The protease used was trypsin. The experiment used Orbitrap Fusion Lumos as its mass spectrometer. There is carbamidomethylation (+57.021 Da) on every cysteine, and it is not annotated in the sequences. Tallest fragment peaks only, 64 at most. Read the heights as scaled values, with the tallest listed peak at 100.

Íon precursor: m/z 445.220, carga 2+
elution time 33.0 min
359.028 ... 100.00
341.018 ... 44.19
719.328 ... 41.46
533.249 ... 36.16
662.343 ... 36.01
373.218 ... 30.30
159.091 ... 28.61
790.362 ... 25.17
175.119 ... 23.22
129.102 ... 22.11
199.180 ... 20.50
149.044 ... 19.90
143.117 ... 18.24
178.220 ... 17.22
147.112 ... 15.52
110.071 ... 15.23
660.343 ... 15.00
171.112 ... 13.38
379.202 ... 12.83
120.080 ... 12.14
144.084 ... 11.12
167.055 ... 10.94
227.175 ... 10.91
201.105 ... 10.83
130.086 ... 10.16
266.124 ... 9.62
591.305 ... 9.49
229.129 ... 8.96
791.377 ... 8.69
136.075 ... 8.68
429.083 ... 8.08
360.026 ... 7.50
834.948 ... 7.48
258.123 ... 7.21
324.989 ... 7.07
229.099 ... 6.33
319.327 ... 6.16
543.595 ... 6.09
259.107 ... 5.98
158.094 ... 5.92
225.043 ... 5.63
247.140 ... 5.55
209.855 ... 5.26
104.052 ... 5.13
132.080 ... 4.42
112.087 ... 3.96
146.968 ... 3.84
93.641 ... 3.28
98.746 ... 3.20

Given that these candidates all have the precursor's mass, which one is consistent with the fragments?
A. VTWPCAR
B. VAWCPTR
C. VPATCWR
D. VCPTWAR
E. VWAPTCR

Option B, VAWCPTR.

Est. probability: 0.99
Labelled peaks: immonium R-NH3 at 112.09, a2 at 143.12, y1-NH3 at 158.09, immonium W at 159.09, b2 at 171.11, y1 at 175.12, y4-H2O++ at 258.12, y3 at 373.22, y4 at 533.25, y5 at 719.33, y6 at 790.36